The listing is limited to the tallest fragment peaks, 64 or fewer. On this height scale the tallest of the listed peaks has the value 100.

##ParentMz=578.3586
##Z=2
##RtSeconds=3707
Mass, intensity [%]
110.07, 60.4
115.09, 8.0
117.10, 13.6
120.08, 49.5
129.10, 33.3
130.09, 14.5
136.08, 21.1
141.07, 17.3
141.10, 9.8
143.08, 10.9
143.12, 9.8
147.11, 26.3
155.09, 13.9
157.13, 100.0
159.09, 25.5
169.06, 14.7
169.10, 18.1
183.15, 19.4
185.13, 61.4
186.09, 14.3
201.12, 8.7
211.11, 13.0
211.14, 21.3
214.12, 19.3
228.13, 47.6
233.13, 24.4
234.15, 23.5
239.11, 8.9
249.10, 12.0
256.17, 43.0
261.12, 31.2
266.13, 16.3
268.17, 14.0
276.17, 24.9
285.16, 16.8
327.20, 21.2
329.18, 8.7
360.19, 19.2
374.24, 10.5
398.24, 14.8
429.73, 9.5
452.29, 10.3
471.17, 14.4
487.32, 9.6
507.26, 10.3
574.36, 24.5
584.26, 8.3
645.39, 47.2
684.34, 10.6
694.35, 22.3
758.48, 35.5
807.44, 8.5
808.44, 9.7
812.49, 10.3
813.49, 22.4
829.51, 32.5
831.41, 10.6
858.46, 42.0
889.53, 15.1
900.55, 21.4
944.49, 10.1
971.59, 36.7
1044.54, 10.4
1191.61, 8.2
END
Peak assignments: {"y1-H2O": 129.10, "y1-NH3": 130.09, "y1": 147.11, "a2": 157.13, "b2": 185.13, "internal AAA": 214.12, "b3": 256.17, "b4": 327.20, "internal SLQ": 329.18, "y3": 374.24, "b5": 398.24, "y4": 487.32, "y5": 574.36, "y6": 645.39, "y7": 758.48, "y8-NH3": 812.49, "y8": 829.51, "y9": 900.55, "y10": 971.59}
Likeliest peptide: AIAAALASLQVK (high)
Mods: none
Molecular formula: C52H94N14O15
Error: +0.3 ppm
Intensity explained: 41%
Cleavages seen: 9 of 11
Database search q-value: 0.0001
Precursor neutral mass: 1154.703 Da
Order taken from the database: A1-I2, Q10-V11

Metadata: The sample was taken from Dehalobacter restrictus. Protease: trypsin. Recorded with HCD fragmentation (instrument: Orbitrap Exploris 480).